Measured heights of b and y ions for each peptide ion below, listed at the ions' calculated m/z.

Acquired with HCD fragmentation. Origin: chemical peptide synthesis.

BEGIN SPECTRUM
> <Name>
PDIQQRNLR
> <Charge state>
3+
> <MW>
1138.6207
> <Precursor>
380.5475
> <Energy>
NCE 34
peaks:
(175.119) 0.15 y1
(213.087) 0.08 b2
(279.677) 0.01 y4^2
(288.203) 0.03 y2
(326.171) 0.01 b3
(343.706) 0.03 y5^2
(369.698) 0.01 b6^2
(402.246) 0.05 y3
(407.736) 0.09 y6^2
(426.720) 0.01 b7^2
(454.230) 0.01 b4
(464.278) 0.53 y7^2
(521.791) 1.00 y8^2
END SPECTRUM

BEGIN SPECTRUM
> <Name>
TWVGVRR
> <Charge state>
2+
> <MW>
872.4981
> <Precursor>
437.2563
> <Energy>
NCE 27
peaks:
(175.119) 0.58 y1
(244.159) 0.04 y4^2
(288.134) 1.00 b2
(293.693) 0.16 y5^2
(331.220) 0.07 y2
(386.732) 0.32 y6^2
(444.224) 0.02 b4
(487.310) 0.48 y4
(586.378) 0.74 y5
(699.394) 0.31 b6
(772.458) 0.02 y6
END SPECTRUM

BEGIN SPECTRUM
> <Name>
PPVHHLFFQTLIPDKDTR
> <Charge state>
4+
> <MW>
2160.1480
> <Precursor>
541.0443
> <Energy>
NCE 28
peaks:
(175.119) 0.05 y1
(276.167) 0.41 y2
(284.653) 0.12 b5^2
(341.195) 0.13 b6^2
(366.188) 0.46 y6^2
(368.531) 0.01 b9^3
(402.214) 0.03 b10^3
(414.729) 0.08 b7^2
(422.730) 0.03 y7^2
(431.240) 0.09 b4
(479.272) 0.02 y8^2
(488.264) 0.07 b8^2
(519.289) 0.16 y4
(529.796) 0.05 y9^2
(552.293) 0.30 b9^2
(568.299) 0.12 b5
(577.646) 0.02 y14^3
(602.817) 0.46 b10^2
(623.332) 0.05 y15^3
(629.337) 0.06 b16^3
(634.315) 0.09 y5
(659.359) 0.18 b11^2
(667.359) 0.11 y11^2
(681.383) 0.05 b6
(688.706) 0.17 y17^3
(715.901) 0.02 b12^2
(731.368) 1.00 y6
(740.893) 0.12 y12^2
(797.435) 0.04 y13^2
(828.452) 0.04 b7
(844.452) 0.08 y7
(957.536) 0.02 y8
(975.520) 0.02 b8
(1058.584) 0.04 y9
(1186.643) 0.01 y10
END SPECTRUM

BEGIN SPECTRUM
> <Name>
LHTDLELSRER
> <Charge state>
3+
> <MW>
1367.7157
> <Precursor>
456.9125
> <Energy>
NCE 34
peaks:
(175.119) 0.26 y1
(251.150) 0.39 b2
(304.162) 0.02 y2
(330.693) 0.13 y5^2
(352.198) 0.02 b3
(395.214) 0.02 y6^2
(451.756) 0.44 y7^2
(467.225) 0.03 b4
(509.270) 0.21 y8^2
(547.295) 0.02 y4
(559.794) 1.00 y9^2
(597.809) 0.05 b10^2
(628.323) 0.22 y10^2
(660.379) 0.02 y5
END SPECTRUM

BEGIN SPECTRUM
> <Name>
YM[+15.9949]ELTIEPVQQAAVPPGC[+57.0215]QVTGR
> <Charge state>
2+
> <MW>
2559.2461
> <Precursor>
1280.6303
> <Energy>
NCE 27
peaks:
(175.119) 0.01 y1
(232.140) 0.01 y2
(311.106) 0.01 b2
(333.188) 0.01 y3
(440.149) 0.01 b3
(553.233) 0.01 b4
(654.280) 0.01 b5
(767.364) 0.01 b6
(874.420) 0.01 y8
(896.407) 0.03 b7
(971.473) 1.00 y9
(1070.541) 0.05 y10
(1092.528) 0.01 b9
(1141.578) 0.03 y11
(1212.615) 0.04 y12
(1340.674) 0.01 y13
(1468.733) 0.02 y14
(1490.720) 0.01 b13
(1589.788) 0.08 b14
(1664.854) 0.08 y16
(1793.896) 0.03 y17
END SPECTRUM

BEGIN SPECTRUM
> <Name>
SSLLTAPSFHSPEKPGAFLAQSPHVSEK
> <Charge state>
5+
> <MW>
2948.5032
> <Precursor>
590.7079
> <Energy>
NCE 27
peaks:
(147.113) 0.13 y1
(175.071) 0.35 b2
(288.155) 0.51 b3
(300.161) 0.03 y5^2
(348.687) 0.18 y6^2
(363.187) 0.11 y3
(392.203) 0.05 y7^2
(401.239) 0.18 b4
(456.233) 0.11 y8^2
(462.256) 0.06 y4
(489.925) 0.35 y14^3
(491.751) 0.09 y9^2
(502.287) 0.05 b5
(521.272) 0.03 b10^2
(546.282) 0.03 b16^3
(548.293) 0.06 y10^2
(599.315) 0.07 y5
(607.988) 0.14 y17^3
(613.314) 1.00 b12^2
(636.999) 0.10 y18^3
(657.346) 0.07 y12^2
(677.836) 0.05 b13^2
(680.358) 0.03 b20^3
(682.685) 0.14 y19^3
(685.857) 0.07 y13^2
(696.367) 0.24 y6
(731.708) 0.07 y20^3
(734.383) 0.34 y14^2
(760.718) 0.10 y21^3
(783.400) 0.15 y7
(784.406) 0.11 b23^3
(793.069) 0.99 y22^3
(798.431) 0.08 y15^2
(816.748) 0.36 y23^3
(850.431) 0.32 y24^3
(911.458) 0.18 y8
(911.478) 0.18 y17^2
(954.994) 0.06 y18^2
(982.495) 0.12 y9
END SPECTRUM

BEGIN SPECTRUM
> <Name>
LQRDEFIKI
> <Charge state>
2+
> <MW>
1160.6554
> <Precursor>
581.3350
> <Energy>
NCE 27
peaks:
(132.102) 0.02 y1
(260.197) 0.31 y2
(373.281) 0.02 y3
(395.198) 0.02 b6^2
(513.278) 0.04 b4
(515.788) 0.06 b8^2
(520.349) 0.01 y4
(524.793) 0.25 y8^2
(642.321) 0.06 b5
(649.392) 0.02 y5
(789.389) 0.32 b6
(902.473) 1.00 b7
(920.520) 0.02 y7
(1030.568) 0.04 b8
(1048.579) 0.01 y8
END SPECTRUM